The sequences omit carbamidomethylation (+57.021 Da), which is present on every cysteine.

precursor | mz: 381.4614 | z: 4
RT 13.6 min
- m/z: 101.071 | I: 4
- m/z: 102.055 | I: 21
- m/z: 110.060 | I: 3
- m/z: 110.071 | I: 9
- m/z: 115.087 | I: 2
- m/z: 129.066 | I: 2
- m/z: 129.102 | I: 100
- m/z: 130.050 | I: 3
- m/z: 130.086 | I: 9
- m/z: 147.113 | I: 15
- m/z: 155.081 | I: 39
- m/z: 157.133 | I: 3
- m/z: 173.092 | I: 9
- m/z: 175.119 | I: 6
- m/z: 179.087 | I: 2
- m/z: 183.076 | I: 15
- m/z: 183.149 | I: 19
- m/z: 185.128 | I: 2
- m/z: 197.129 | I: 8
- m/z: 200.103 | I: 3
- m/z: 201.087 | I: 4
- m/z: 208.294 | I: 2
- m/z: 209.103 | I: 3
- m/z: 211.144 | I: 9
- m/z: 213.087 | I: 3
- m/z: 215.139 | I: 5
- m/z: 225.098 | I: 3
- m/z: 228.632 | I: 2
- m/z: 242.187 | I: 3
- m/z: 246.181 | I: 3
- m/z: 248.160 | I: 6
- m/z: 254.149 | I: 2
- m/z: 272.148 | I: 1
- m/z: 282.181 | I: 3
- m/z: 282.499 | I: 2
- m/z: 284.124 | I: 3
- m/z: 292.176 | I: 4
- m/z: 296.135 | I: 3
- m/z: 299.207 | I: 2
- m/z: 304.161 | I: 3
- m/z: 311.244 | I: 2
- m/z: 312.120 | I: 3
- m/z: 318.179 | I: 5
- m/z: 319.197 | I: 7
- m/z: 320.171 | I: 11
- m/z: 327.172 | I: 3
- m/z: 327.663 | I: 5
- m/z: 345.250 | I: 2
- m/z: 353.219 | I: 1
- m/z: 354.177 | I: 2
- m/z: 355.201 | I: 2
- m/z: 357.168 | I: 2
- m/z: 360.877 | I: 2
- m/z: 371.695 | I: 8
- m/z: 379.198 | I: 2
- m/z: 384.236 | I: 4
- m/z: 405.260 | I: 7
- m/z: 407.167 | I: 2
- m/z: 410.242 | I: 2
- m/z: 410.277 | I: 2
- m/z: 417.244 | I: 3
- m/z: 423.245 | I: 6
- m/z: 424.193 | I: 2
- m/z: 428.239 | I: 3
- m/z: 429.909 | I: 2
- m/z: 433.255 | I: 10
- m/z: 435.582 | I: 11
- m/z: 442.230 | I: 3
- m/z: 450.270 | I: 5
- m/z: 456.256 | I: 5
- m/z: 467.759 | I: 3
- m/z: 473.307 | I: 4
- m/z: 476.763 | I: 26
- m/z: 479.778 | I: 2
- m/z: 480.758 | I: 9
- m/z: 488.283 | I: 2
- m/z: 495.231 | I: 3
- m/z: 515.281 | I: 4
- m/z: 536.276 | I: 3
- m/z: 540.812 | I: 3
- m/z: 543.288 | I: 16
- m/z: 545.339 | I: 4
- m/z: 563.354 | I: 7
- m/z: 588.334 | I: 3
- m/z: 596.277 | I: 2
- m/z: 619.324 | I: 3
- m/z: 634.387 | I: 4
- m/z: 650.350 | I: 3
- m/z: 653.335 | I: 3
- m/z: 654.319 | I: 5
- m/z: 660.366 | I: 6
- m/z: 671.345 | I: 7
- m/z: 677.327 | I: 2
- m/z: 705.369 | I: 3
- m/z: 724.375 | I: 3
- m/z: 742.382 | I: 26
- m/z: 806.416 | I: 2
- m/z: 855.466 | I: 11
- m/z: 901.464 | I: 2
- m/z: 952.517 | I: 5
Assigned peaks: 129.102 = y1-18, 476.763 = y9^2, 742.382 = y7, 102.055 = a1, 543.288 = y5, 183.076 = b2-18, 147.113 = y1, 855.466 = y8, 173.092 = a2, 130.086 = y1-17, 110.071 = Imm-H, 371.695 = y7^2, 319.197 = y3, 671.345 = y6, 248.160 = y2, 456.256 = y4, 318.179 = y9^3, 654.319 = y6-17, 327.663 = y6-17^2, 952.517 = y9, 101.071 = Imm-Q, 201.087 = b2, 327.172 = y6-18^2, 312.120 = b3-18, 428.239 = y8^2, 467.759 = y9-18^2, 540.812 = y10^2, 650.350 = b6-18, 296.135 = SHA internal, 282.181 = PLA internal, 724.375 = y7-18, 653.335 = y6-18, 228.632 = y4^2, 360.877 = y10^3, 410.277 = KPLA internal, 410.242 = PLAQ internal, 424.193 = AQSH internal, 272.148 = y5^2
Proposed sequence: EAEIKPLAQSHATK
Certainty: 0.50
Competing matches: EAELKPLAQSHATK (0.50)
I/L variants: identical fragment masses.

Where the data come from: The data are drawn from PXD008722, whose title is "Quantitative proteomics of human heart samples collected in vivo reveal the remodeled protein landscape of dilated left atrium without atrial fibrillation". Sample species: Homo sapiens. Proteolysis: trypsin. The measurements used Q Exactive as the mass spectrometer and HCD for fragmentation.